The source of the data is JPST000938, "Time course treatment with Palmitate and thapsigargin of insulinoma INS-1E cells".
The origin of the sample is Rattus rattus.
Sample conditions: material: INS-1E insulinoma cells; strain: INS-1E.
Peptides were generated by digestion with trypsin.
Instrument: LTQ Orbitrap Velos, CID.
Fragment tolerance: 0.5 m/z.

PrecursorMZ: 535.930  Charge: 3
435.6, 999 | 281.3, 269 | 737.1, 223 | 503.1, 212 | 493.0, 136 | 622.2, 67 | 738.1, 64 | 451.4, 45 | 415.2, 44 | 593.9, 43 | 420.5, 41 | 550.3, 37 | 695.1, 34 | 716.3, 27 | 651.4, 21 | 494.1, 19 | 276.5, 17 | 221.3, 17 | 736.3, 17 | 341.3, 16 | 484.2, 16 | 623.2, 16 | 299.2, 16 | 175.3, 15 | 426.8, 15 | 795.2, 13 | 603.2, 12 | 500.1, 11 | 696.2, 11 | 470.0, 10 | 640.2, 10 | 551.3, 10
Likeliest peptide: [+304.2054]-DSDN[+0.9840]YRVFER
Confidence in the match: 95%
Other possibilities: none
Theoretical neutral mass: 1604.7738 Da; Share of listed intensity explained: 66%; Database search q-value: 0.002; Protein: Endoplasmic reticulum resident protein 44 (Erp44, A6KJF6); Residues: 171-180; Order not shown by the fragments: S2-D3, Y5-V7, F8-E9
Matched peaks:
420.5: b1
435.6: y6++
451.4: y3
493.0: y7++
593.9: y9++
622.2: b3
623.2: b3 M+1
716.3: b9++
737.1: b4
738.1: b4 M+1